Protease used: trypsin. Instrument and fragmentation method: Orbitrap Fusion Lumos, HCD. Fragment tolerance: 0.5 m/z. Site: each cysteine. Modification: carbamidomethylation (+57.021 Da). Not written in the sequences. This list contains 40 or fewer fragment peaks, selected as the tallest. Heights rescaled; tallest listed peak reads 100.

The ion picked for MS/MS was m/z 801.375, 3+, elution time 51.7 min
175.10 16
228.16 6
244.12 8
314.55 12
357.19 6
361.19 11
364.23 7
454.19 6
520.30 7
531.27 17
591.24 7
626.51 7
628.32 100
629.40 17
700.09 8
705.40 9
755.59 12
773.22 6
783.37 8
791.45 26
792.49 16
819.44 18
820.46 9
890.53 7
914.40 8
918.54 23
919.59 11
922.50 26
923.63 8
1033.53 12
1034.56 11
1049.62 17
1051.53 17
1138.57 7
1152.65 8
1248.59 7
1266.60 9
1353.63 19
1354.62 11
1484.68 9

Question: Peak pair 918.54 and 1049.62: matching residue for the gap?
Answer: The interval measures 131.08 and matches methionine (M), residue mass 131.04.

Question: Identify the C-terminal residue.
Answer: Arginine, symbol R.

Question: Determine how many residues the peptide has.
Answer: 22 residues long.

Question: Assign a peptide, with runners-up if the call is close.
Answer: KDLYANNVMSGGTT[+27.9949]MYPGIADR [85%] or other [15%]

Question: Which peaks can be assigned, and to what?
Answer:
y1: 175.10
b2: 244.12
b3: 357.19
y3: 361.19
b4: 520.30
y5: 531.27
b5: 591.24
y6: 628.32
y6 isotope: 629.40
b6: 705.40
y15-18^2+: 783.37
y7: 791.45
b7: 819.44
b7 isotope: 820.46
a8: 890.53
b8: 918.54
b8 isotope: 919.59
y8: 922.50
y8 isotope: 923.63
y9-18: 1033.53
b9: 1049.62
y9: 1051.53
y10: 1152.65
y12-18: 1248.59
y12: 1266.60
y13: 1353.63
y13 isotope: 1354.62
y14: 1484.68